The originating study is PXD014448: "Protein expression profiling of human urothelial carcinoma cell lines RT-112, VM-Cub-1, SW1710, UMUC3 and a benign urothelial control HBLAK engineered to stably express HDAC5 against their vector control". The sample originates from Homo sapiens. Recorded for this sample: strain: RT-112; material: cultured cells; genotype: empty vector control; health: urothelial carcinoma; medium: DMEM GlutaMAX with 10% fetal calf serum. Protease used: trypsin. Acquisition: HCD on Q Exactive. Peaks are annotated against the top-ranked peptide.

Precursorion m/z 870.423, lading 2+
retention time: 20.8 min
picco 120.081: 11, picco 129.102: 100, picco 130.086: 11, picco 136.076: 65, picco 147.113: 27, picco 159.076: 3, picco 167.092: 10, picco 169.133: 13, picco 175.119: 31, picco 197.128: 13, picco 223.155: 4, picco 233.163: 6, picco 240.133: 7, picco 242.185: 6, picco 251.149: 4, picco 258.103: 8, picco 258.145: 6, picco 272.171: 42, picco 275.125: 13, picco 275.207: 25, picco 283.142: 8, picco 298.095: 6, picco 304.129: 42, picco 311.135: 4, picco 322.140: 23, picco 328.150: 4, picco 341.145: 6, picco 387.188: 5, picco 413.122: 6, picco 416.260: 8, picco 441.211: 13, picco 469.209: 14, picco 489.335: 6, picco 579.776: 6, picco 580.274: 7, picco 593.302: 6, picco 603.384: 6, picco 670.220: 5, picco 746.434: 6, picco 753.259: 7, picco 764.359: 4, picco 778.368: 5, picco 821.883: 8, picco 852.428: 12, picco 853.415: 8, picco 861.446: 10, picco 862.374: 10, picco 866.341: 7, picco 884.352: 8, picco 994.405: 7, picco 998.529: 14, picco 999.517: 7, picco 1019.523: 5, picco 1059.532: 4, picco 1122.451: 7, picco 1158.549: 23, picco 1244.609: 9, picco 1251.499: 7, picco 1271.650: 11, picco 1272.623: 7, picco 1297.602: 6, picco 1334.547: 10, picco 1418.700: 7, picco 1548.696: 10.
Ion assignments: 147.113 y1 | 275.207 y2 | 489.335 y4 | 746.434 y6 | 998.529 y8 | 1158.549 y9 | 579.776 y9^2+ | 1271.650 y10 | 1418.700 y11 | 159.076 b2 | 322.140 b3 | 469.209 b4 | 994.405 b8 | 1122.451 b9 | 1251.499 b10 | 129.102 y1-H2O | 130.086 y1-NH3 | 304.129 b3-H2O | 1334.547 b11-H2O | 441.211 a4 | 242.185 internal-IK | 283.142 internal-YF-CO | 298.095 internal-C[Carbamidomethyl]H | 311.135 internal-YF | 413.122 internal-C[Carbamidomethyl]HD | 120.081 F immonium | 136.076 Y immonium | 580.274 y9^2+ iso1
Leading candidate: ASYFIC[Carbamidomethyl]HDQETIKK
Assignment confidence: 99%
PTMs: carbamidomethylation on C6
Theoretical neutral mass: 1738.8349 Da
Share of listed intensity explained: 60%
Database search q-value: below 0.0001
Protein match: Phosphopentomutase (PGM2, Q96G03)
Precursor neutral mass: 1738.831 Da